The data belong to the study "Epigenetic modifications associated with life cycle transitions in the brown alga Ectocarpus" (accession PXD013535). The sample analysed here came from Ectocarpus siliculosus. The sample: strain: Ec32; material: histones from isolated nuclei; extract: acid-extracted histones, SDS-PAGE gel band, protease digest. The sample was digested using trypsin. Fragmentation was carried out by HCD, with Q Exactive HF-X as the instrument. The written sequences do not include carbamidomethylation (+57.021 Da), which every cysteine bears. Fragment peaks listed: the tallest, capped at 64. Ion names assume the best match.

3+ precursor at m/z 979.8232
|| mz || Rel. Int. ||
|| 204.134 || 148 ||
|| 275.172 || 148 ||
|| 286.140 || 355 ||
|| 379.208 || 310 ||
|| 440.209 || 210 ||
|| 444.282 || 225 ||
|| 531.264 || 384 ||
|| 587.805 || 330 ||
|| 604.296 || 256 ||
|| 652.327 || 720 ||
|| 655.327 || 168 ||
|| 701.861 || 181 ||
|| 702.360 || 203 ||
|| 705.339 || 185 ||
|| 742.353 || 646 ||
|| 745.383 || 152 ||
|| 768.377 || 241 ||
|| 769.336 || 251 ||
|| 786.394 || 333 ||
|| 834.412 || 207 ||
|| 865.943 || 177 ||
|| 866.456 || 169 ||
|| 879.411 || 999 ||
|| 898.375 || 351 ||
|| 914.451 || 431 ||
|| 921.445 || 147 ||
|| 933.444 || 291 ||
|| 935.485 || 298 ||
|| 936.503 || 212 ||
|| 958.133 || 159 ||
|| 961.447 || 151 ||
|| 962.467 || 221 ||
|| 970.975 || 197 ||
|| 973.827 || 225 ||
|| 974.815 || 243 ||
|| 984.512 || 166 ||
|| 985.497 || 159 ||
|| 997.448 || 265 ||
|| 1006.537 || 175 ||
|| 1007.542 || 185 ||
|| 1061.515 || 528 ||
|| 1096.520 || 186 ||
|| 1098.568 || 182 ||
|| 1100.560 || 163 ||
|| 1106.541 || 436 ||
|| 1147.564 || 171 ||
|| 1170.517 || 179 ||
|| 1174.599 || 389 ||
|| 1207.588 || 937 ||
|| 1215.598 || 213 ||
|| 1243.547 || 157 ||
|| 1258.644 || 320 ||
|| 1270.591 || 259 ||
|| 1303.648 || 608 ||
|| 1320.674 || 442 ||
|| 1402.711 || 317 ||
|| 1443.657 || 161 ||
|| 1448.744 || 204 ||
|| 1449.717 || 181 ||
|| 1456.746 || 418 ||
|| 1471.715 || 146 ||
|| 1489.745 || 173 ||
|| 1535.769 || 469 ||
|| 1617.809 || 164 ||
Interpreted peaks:
* 379.208 = y3
* 440.209 = y7++
* 531.264 = b9++
* 587.805 = b10++
* 604.296 = y10++
* 652.327 = b11++
* 655.327 = y5
* 701.861 = b12++
* 702.360 = b12++ M+1
* 742.353 = y6
* 745.383 = b13++
* 768.377 = y13++
* 786.394 = b7
* 865.943 = b15++
* 879.411 = y7
* 914.451 = b8
* 961.447 = y8-NH3
* 973.827 = precursor-H2O+++
* 1061.515 = b9
* 1098.568 = b19++
* 1106.541 = y9
* 1174.599 = b10
* 1207.588 = y10
* 1303.648 = b11
* 1320.674 = y11
* 1402.711 = b12
* 1448.744 = y12
* 1471.715 = b13-H2O
* 1489.745 = b13
* 1535.769 = y13
* 1617.809 = b14
Potential peptides: {"RPAQFADQFLEVSQLTQVHSFEGFR": "firm, 99%"}
Modifications: none
Chemical formula: C133H197N37O39
Monoisotopic mass: 2936.4569 Da
Error: -3.1 ppm
Bonds covered: 14 of 24
Protein match: Mitochondrial TOM complex subunit, Tom40 homolog (Tom40, D7G486)
Location: 169-193
Measured neutral mass: 2936.448 Da
Another precursor seems to contribute: EGVITVEEGRGLEDELDVVEGM(+15.99)QFDR (3+, m/z 979.80): b3 286.140, y6 769.336, y7 898.375, y8 997.448